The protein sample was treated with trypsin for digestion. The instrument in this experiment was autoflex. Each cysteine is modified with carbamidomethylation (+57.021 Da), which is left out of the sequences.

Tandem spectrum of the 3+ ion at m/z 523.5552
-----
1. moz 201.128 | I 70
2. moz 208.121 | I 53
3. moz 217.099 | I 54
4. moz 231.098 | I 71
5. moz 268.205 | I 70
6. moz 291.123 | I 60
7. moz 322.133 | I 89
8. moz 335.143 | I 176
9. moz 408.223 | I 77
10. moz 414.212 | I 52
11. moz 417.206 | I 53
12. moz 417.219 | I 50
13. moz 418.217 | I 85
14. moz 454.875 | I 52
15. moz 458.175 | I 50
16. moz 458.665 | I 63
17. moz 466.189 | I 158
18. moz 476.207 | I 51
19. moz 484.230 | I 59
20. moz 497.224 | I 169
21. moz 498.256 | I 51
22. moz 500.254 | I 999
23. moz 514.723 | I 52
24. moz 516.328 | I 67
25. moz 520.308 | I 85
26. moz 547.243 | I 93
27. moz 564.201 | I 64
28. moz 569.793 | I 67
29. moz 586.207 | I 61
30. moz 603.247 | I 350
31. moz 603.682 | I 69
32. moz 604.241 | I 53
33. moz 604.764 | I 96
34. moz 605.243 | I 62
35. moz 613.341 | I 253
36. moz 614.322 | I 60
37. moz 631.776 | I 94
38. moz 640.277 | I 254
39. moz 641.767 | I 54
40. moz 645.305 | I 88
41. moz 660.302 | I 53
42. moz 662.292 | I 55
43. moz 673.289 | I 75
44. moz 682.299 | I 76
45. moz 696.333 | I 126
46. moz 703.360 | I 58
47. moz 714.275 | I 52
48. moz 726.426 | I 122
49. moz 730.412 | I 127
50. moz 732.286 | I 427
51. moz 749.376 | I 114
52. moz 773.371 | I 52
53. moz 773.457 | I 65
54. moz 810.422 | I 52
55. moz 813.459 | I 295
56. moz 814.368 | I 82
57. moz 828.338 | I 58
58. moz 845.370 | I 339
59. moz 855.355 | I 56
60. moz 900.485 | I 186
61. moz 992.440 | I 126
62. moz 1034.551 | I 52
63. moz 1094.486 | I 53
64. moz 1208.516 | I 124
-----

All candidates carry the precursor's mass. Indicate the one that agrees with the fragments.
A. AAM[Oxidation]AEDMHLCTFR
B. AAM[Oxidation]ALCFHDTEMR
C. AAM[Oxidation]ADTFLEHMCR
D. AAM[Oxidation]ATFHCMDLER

Choice C, AAM[Oxidation]ADTFLEHMCR. Matching b and y ions: 4 for A, 3 for B, 10 for C and 3 for D.

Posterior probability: 99%
Fragment ions: 335.14 = y(2) | 458.18 = b(5)-H2O | 466.19 = y(3) | 547.24 = y(8)^2 | 603.25 = y(4) | 604.76 = y(9)^2 | 640.28 = y(10)^2 | 714.28 = y(5)-H2O | 732.29 = y(5) | 828.34 = y(6)-NH3 | 845.37 = y(6) | 992.44 = y(7) | 1208.52 = y(9)